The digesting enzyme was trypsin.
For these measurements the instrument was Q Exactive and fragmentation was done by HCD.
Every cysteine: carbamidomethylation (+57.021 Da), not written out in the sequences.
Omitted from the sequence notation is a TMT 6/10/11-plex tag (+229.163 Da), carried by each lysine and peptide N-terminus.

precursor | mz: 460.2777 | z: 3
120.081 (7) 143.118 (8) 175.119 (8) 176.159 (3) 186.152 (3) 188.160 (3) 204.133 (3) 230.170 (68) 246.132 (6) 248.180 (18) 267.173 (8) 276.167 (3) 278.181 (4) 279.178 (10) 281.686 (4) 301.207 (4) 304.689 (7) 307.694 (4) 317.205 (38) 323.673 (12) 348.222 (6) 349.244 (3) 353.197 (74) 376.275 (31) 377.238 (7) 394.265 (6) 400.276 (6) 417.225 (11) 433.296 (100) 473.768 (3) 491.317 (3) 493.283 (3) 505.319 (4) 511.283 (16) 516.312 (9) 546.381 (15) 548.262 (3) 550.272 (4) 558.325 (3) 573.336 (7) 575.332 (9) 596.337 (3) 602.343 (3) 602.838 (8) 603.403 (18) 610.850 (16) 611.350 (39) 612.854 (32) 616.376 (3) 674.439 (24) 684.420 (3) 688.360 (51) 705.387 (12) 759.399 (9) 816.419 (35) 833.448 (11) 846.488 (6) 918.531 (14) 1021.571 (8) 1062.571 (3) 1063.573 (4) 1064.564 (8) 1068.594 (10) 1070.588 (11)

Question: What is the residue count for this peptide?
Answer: A total of 9 residues.

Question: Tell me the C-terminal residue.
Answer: K, that is, lysine.

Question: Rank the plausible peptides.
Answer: FRGDAGLGK (prob. 99%)

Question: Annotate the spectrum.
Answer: 433.296 is y2, 353.197 is b4++, 230.170 is whole tag, 688.360 is b4-NH3, 816.419 is b6-NH3, 376.275 is y1, 674.439 is y5, 603.403 is y4, 546.381 is y3, 705.387 is b4, 417.225 is b6++, 833.448 is b6, 516.312 is b2-NH3, 759.399 is b5-NH3, 267.173 is b2++, 120.081 is immonium F, 573.336 is b3-NH3, 377.238 is b1, 846.488 is y7, 473.768 is b7++, 349.244 is a1